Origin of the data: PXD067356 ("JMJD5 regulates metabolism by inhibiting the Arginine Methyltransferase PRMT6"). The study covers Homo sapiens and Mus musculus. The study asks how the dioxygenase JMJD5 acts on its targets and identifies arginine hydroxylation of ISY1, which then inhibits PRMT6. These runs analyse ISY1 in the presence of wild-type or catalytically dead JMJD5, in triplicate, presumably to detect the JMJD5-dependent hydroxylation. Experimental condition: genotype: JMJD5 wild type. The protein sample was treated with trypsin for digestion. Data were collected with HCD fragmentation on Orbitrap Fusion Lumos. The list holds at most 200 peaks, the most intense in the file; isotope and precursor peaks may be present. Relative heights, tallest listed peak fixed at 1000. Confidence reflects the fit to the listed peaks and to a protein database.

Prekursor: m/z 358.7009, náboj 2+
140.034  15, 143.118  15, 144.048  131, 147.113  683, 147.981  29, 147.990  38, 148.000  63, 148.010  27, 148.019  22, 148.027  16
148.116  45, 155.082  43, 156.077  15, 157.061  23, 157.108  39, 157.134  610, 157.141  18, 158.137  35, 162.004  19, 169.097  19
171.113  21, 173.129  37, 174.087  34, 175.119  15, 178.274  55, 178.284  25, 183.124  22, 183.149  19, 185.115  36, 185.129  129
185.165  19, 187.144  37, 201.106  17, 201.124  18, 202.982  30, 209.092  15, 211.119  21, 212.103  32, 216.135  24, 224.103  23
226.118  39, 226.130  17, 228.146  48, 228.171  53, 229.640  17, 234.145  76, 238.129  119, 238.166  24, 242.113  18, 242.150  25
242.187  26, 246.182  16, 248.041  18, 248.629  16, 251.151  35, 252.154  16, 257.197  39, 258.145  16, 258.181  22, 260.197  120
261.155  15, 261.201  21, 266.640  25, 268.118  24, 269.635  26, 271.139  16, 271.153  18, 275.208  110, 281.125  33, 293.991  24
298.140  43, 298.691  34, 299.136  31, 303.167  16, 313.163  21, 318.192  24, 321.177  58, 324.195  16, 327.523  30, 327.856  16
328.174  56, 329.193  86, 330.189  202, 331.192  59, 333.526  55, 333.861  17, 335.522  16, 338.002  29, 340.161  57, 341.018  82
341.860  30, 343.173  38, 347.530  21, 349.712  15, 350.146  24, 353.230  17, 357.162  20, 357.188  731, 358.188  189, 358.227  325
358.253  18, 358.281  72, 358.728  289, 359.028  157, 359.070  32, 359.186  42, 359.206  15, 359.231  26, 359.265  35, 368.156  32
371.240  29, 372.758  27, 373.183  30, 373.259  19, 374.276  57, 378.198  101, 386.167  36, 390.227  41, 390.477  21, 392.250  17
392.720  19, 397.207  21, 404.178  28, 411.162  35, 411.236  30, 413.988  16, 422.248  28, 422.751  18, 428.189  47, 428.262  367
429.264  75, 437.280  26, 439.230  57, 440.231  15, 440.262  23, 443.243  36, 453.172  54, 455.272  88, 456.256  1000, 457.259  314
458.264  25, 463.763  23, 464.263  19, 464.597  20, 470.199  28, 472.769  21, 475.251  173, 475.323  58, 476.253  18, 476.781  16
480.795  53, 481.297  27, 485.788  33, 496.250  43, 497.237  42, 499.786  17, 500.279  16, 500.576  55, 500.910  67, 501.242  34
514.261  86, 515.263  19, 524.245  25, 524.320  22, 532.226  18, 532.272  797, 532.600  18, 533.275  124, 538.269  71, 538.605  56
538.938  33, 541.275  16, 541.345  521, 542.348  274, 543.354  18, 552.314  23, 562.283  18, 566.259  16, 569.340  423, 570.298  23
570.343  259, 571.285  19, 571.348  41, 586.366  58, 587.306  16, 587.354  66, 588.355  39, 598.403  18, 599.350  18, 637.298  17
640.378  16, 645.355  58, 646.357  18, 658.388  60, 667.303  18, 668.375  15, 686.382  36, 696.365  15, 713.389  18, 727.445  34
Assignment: ALGPGSSK
Confidence: secure, 99%
Also possible: none found
Chemical formula: C30H53N9O11
Theoretical neutral mass: 715.3865 Da
Mass error: +1.1 ppm
Matched intensity: 24%
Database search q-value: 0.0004
Species: Homo sapiens
Stretches of unproven order: none
Annotated peaks:
- y(1), 147.113
- a(2), 157.134
- a(2)+i, 158.137
- b(2), 185.129
- int GPG, 212.103
- y(2)-18, 216.135
- int PGS-18, 224.103
- y(2), 234.145
- y(5)^2, 238.129
- int PGS, 242.113
- b(3), 242.150
- y(6)^2, 266.640
- int GPGS, 299.136
- y(3)-18, 303.167
- y(3), 321.177
- y(4), 378.198
- y(5), 475.251
- y(5)+i, 476.253
- y(6)-18, 514.261
- y(6)-18+i, 515.263
- y(6), 532.272
- y(6)+i, 533.275
- y(7), 645.355
- y(7)+i, 646.357